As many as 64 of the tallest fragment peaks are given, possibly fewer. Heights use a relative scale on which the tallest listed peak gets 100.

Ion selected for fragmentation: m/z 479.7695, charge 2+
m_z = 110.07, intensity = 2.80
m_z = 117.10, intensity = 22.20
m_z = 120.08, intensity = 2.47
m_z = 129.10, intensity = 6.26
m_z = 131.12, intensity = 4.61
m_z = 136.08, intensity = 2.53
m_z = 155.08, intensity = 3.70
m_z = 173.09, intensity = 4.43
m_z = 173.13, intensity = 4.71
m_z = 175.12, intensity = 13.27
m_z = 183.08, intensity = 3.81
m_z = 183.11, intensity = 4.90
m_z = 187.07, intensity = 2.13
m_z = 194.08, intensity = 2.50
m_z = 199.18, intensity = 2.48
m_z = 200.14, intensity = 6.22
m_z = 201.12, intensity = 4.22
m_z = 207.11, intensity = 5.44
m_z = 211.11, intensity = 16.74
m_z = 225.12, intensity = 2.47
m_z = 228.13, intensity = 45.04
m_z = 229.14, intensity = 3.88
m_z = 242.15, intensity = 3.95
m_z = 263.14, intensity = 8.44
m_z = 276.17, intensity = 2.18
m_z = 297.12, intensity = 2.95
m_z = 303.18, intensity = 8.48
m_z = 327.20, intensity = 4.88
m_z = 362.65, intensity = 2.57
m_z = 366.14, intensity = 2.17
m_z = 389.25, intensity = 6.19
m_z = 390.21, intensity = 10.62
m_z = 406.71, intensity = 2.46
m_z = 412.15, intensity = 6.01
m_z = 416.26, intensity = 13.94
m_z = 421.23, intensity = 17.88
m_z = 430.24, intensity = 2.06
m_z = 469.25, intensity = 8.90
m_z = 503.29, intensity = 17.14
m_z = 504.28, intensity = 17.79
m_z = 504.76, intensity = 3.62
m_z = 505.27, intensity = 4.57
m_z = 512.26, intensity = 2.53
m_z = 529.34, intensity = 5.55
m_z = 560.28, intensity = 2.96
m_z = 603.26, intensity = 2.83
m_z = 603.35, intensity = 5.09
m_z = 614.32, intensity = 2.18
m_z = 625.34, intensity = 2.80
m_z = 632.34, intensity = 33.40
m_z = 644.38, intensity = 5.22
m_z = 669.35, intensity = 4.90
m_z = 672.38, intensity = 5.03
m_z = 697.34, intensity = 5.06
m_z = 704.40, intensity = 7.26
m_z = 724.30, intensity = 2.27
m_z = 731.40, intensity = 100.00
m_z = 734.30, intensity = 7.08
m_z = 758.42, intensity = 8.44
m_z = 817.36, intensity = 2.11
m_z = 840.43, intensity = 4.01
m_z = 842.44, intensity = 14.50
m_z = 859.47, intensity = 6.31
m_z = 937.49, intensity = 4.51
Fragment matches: y1 +R 175.12 | y2 +Q 303.18 | y3 +S 390.21 | y4 +L 503.29 | y5 +E 632.34 | y6 +V 731.40 | y7 +Q 859.47 | y7(2+) 430.24 | b2 +VQ 228.13 | b3 +V 327.20 | y5-18 614.32 | y7-17 842.44 | y7-18(2+) 421.23 | b2-17 211.11 | a2 200.14 | internal-LS-28 173.13 | internal-LS-18 183.11 | internal-LS 201.12
Sequence: VQVELSQR
Confidence: confident
PTMs: none | Molecular formula: C40H71N13O14 | Calculated mass: 957.5243 Da | Mass error: +0.1 ppm | Intensity explained: 57% | Cleavages seen: 7 of 7 | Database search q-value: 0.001 | Source protein: Putative apolipoprotein A-IV-like (LOC118312721, A0A2U9AXK0) | Protein positions: 207-214 | Organism: Scophthalmus maximus | Neutral mass: 957.524 Da | Residues whose order the peaks leave open: none

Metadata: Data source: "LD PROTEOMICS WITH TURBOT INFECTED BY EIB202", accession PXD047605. Sample source (organism): Scophthalmus maximus. Proteins were subjected to digestion with trypsin. For these measurements the instrument was Q Exactive HF and fragmentation was done by HCD.